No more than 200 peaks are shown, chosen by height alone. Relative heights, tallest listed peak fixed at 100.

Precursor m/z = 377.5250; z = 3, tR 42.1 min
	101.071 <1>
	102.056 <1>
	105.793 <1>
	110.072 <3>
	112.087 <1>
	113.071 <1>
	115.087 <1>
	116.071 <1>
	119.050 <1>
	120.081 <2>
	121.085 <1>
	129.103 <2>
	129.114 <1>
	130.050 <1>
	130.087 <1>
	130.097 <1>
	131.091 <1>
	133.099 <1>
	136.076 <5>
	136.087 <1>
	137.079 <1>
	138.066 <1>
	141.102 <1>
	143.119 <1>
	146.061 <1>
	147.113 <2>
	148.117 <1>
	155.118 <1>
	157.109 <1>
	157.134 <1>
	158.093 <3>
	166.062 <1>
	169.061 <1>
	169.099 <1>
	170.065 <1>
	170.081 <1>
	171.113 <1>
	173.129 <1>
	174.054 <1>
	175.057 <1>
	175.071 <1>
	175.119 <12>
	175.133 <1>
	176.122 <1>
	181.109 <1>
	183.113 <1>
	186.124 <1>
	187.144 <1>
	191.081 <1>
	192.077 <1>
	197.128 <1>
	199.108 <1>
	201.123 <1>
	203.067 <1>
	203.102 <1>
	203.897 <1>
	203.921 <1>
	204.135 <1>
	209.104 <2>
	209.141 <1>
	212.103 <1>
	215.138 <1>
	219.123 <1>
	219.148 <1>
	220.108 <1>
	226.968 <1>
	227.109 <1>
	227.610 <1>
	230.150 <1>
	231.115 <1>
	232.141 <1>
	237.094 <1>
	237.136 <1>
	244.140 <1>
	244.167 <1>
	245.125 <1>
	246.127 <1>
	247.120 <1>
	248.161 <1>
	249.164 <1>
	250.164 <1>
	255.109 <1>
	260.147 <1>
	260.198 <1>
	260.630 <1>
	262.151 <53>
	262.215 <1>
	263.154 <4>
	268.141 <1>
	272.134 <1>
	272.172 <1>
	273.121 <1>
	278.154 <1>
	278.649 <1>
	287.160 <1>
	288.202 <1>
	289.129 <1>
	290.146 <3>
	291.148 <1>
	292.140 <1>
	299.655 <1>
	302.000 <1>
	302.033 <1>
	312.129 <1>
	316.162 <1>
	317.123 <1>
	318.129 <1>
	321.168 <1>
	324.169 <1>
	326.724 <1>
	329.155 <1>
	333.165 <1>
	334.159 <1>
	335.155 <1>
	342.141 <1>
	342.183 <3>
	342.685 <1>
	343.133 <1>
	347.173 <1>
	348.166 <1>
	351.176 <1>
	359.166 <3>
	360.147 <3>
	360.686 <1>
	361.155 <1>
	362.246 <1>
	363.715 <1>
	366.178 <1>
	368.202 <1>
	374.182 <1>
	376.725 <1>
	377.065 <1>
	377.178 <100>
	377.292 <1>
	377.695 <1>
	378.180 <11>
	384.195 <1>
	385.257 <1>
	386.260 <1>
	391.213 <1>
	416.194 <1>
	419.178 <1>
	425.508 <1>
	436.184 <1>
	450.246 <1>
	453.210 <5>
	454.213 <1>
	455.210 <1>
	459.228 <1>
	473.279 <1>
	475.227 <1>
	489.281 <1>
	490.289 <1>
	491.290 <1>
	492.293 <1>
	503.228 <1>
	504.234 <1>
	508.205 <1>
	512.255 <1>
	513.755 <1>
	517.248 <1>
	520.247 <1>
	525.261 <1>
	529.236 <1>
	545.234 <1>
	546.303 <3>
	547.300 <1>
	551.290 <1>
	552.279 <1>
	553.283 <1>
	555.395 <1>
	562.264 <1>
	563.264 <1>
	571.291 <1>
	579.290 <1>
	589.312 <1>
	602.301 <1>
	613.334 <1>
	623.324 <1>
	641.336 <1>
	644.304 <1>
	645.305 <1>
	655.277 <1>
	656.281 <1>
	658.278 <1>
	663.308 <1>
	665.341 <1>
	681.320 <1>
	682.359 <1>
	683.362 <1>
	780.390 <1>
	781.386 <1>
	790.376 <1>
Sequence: NVHVEVYDR
ID confidence: near certain
Mods: none; Calculated monoisotopic mass: 1129.5516 Da; Explained intensity: 16%; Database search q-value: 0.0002; Protein match: Titin (TTN, Q8WZ42); Protein positions: 16416-16424; Taxon: Homo sapiens; Order not fixed by the main ion series: N1-V2
Ions assigned: {"175.12": "y1", "453.21": "y3", "136.08": "Imm-Y", "290.15": "y2", "158.09": "y1-17", "110.07": "Imm-H", "552.28": "y4", "227.11": "y3^2+", "454.21": "y3 iso1", "351.18": "b3", "102.06": "Imm-E", "780.39": "y6", "112.09": "Imm-R-17", "681.32": "y5", "579.29": "b5", "186.12": "a2", "459.23": "y7^2+", "176.12": "y1 iso1", "273.12": "y2-17", "781.39": "y6 iso1", "137.08": "Imm-Y iso1", "366.18": "internal-HVE", "450.25": "b4", "562.26": "b5-17", "333.17": "b3-18", "129.11": "Imm-R", "291.15": "y2 iso1", "553.28": "y4 iso1", "663.31": "y5-18", "436.18": "y3-17", "563.26": "b5-17 iso1", "157.11": "y1-18", "348.17": "internal-HVE-18", "227.61": "y3^2+ iso1", "272.13": "y2-18"}

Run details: Biological source: Homo sapiens. Left ventricular myocardial biopsies from patients with aortic valve stenosis, mitral valve regurgitation and healthy donor hearts were profiled by label-free proteomics to find disease- and sex-specific protein changes. Individual samples were measured on an Orbitrap Fusion, and a pooled reference peptide mix from all groups was measured on a Q Exactive HF-X. Recorded for this sample: run type: pooled QC; method: Q Exactive HF-X, label-free data-dependent acquisition, unfractionated. Digested with trypsin. These are HCD spectra.